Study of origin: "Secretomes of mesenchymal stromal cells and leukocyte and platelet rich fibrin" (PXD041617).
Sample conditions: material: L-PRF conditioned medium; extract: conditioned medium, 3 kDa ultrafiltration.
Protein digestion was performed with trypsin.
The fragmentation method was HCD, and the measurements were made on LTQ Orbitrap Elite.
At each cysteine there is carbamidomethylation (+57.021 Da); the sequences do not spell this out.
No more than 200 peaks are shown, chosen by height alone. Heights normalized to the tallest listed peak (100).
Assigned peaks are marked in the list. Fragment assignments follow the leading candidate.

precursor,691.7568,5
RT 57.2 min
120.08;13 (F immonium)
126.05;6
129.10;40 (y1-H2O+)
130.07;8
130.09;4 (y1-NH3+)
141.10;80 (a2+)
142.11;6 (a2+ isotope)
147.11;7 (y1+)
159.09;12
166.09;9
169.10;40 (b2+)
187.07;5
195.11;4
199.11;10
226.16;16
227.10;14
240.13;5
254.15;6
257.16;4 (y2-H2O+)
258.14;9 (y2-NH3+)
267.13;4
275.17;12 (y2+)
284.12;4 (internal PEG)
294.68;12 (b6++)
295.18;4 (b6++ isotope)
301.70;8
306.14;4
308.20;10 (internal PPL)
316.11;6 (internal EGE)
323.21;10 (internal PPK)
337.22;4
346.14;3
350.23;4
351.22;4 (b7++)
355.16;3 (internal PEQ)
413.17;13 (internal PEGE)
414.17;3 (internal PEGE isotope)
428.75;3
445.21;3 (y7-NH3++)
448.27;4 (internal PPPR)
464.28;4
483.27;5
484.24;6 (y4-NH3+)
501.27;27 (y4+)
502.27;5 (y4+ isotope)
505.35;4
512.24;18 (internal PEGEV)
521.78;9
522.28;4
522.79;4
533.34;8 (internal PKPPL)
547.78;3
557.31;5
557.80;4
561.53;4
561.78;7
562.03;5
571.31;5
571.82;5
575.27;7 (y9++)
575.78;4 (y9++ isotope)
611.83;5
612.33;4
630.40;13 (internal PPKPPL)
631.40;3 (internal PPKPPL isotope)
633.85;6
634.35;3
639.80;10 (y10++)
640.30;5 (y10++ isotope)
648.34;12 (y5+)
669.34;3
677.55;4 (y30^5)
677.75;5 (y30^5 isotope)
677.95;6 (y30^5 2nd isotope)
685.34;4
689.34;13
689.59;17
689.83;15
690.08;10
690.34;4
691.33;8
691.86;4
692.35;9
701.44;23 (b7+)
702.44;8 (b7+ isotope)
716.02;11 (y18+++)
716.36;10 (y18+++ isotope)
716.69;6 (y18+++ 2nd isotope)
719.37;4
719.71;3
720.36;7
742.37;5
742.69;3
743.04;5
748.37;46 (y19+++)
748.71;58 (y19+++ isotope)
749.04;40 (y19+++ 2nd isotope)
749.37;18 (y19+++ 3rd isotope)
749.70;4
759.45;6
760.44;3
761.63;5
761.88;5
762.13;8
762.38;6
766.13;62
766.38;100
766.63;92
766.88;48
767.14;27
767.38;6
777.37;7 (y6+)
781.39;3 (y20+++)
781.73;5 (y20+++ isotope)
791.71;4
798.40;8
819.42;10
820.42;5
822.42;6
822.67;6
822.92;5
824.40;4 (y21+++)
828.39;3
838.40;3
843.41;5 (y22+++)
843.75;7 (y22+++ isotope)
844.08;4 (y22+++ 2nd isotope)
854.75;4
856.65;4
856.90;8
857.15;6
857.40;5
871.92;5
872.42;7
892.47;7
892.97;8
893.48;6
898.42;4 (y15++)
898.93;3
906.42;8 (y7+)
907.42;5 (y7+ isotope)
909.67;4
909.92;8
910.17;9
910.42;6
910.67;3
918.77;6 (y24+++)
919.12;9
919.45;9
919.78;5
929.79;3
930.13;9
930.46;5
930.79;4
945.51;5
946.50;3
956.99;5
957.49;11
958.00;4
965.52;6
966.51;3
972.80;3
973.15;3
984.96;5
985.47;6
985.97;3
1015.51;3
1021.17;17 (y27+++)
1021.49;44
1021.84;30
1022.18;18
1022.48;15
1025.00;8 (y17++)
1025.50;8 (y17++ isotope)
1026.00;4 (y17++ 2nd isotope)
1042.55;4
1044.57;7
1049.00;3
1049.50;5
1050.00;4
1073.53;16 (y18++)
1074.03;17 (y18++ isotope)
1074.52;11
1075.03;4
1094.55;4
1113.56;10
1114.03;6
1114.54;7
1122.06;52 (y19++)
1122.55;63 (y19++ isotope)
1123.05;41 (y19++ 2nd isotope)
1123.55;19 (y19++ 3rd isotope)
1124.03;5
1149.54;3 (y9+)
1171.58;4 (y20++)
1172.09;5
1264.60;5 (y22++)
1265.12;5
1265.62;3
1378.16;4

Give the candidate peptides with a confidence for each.
1) APPKPPLPEGEVPPPRPPPPEEKDEEFPEQK	99%